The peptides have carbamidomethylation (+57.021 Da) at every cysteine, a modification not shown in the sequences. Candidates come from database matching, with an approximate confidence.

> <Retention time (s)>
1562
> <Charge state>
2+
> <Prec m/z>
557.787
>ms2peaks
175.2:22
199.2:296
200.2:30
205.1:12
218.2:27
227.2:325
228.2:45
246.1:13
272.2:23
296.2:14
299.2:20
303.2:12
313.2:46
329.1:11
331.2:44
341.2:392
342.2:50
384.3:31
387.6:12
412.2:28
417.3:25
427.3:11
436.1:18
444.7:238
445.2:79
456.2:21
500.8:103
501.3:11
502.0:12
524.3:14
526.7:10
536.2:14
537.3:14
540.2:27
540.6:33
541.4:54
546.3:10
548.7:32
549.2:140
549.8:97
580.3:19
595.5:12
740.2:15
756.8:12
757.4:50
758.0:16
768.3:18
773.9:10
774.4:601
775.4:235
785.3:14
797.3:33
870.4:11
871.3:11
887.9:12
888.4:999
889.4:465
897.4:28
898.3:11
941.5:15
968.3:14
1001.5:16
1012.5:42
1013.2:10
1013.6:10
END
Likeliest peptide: IINPNTDEAK 99%
PTMs: none
Elemental formula: C47H79N13O18
Monoisotopic mass: 1113.5666 Da
Share of listed intensity explained: 76%
Cleavages seen: 3 of 9
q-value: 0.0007
Order not shown by the fragments: P4-E8, A9-K10
What each peak is: 218.2 -> y2 | 774.4 -> y7 | 888.4 -> y8 | 444.7 -> y8^2 | 227.2 -> b2 | 341.2 -> b3 | 897.4 -> b8 | 445.2 -> y4-17 | 757.4 -> y7-17 | 199.2 -> a2 | 313.2 -> a3 | 549.8 -> parent-17^2 | 775.4 -> y7 M+1 | 889.4 -> y8 M+1 | 898.3 -> b8 M+1

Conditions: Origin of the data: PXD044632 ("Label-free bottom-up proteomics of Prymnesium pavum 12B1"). Organism(s): Prymnesium parvum. Protease used: trypsin. Peptides were fragmented with CID and the spectra were recorded on Orbitrap Fusion. Expect fragment mass errors of up to 0.5 m/z.